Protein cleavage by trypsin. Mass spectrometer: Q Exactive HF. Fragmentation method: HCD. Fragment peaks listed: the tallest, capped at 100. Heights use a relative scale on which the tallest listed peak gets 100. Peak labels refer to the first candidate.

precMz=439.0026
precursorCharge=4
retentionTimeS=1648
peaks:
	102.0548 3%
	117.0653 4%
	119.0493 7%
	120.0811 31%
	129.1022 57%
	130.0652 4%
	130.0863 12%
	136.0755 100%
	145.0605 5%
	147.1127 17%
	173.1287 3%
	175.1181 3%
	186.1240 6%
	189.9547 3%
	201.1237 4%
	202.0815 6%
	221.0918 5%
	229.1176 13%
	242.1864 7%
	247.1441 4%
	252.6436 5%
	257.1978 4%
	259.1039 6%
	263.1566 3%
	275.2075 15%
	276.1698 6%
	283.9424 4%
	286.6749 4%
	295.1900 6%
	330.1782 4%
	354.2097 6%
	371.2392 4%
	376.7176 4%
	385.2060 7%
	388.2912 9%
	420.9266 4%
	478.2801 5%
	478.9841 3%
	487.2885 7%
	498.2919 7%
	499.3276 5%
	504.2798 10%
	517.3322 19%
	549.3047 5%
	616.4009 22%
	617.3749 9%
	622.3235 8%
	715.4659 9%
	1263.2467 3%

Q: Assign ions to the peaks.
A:
147.1127,y1 +K
275.2075,y2 +K
388.2912,y3 +I
517.3322,y4 +E
616.4009,y5 +V
715.4659,y6 +V
487.2885,y9++ +GSN
276.1698,b2 +FK
504.2798,b4 +ID
252.6436,b4++
129.1022,y1-H2O
130.0863,y1-NH3
257.1978,y2-H2O
499.3276,y4-H2O
478.2801,y9-H2O++
371.2392,b3-H2O
186.1240,b3-H2O++
117.0653,internal GS-CO
145.0605,internal GS
201.1237,internal ID-CO
202.0815,internal SN
221.0918,internal YG
229.1176,internal ID
242.1864,internal KI
259.1039,internal GSN
102.0548,imm(E)
120.0811,imm(F)
136.0755,imm(Y)

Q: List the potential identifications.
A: FKIDLYGSNVVEIKK
Estimated confidence: 99%